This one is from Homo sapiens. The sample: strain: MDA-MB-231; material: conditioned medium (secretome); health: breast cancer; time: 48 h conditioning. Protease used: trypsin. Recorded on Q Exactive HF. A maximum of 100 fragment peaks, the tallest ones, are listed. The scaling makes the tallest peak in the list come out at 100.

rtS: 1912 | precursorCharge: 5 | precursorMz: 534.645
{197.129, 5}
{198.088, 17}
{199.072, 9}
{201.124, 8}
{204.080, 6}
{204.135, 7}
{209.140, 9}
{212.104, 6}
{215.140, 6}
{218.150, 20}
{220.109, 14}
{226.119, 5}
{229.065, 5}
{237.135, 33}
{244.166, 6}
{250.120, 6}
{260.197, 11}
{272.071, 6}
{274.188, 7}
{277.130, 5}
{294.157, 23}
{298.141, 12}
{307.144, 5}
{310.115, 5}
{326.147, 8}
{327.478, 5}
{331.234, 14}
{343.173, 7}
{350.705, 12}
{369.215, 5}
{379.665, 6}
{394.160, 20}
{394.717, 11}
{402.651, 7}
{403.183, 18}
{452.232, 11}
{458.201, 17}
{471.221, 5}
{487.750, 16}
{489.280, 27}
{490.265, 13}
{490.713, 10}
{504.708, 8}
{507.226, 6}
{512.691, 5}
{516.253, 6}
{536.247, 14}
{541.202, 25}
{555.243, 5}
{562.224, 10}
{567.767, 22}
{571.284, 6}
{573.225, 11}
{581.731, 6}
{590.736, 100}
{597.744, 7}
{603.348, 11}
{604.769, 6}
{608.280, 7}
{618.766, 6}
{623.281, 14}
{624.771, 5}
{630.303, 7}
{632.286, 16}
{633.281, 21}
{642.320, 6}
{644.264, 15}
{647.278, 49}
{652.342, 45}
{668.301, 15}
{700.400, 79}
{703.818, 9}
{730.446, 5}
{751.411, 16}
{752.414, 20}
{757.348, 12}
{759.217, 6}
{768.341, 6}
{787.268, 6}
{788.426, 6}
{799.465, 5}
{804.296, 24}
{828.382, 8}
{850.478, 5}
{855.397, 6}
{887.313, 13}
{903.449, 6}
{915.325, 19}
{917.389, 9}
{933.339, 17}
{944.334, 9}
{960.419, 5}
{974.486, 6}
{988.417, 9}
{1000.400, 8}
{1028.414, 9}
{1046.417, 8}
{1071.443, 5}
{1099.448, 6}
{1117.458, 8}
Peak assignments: 218.15 y2 +AK, 331.23 y3 +L, 788.43 y7, 394.72 y7++, 903.45 y8 +D, 452.23 y8++, 974.49 y9 +A, 487.75 y9++, 567.77 y10++ +C[Carbamidomethyl], 632.29 y11++ +E, 237.14 b2 +VH, 504.71 b7++, 590.74 b9++ +GD, 394.16 b9+++, 647.28 b10++ +L, 703.82 b11++ +L, 768.34 b12++ +E, 201.12 y2-NH3, 623.28 y11-H2O++, 581.73 b9-H2O++, 209.14 a2, 343.17 internal DRA, 458.20 internal ADDR, 516.25 internal LLEC[Carbamidomethyl]
Peptide matches:
1. VHKEC[Carbamidomethyl]C[Carbamidomethyl]H[Carbamidomethyl]GDLLEC[Carbamidomethyl]ADDRADLAK 0.25
2. VH[Carbamidomethyl]KEC[Carbamidomethyl]C[Carbamidomethyl]HGDLLEC[Carbamidomethyl]ADDRADLAK 0.20
3. [Carbamidomethyl]-VHKEC[Carbamidomethyl]C[Carbamidomethyl]HGDLLEC[Carbamidomethyl]ADDRADLAK 0.10
4. VHK[Carbamidomethyl]EC[Carbamidomethyl]C[Carbamidomethyl]HGDLLEC[Carbamidomethyl]ADDRADLAK 0.05
The fragments leave the site open.
Neutral mass: 2668.189 Da